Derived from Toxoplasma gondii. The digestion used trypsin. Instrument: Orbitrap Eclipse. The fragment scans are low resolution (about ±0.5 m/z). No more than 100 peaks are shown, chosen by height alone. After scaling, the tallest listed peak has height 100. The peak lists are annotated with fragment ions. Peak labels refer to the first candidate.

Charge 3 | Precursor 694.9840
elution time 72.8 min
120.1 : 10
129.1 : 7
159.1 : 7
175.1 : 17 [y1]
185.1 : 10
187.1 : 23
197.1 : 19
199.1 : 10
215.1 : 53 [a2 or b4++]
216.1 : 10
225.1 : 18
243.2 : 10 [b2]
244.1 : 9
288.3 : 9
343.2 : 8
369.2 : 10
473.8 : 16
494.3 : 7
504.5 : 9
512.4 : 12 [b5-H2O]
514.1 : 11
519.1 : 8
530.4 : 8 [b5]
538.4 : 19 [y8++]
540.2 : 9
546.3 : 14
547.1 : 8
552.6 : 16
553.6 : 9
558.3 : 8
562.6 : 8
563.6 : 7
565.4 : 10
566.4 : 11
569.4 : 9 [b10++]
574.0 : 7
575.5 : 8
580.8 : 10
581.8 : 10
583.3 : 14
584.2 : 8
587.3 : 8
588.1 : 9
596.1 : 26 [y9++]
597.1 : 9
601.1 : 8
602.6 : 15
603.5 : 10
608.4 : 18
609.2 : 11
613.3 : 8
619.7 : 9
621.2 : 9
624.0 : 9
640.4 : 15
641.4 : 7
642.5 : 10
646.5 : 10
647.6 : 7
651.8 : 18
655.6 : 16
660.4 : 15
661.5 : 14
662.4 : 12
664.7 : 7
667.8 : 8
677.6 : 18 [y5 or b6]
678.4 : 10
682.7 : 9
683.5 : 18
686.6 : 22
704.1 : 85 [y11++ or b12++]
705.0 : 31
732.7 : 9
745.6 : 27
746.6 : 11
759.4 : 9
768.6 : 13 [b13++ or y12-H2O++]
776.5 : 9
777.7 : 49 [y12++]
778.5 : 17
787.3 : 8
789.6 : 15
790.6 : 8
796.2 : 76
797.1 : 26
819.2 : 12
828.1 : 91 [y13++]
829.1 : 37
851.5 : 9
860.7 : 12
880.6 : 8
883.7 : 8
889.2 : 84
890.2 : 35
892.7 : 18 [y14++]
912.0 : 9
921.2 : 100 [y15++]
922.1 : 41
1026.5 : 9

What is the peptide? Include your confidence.
ELGETM[Oxidation]SEDELREMLER, 0.99

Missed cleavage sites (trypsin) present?
1, namely after R12.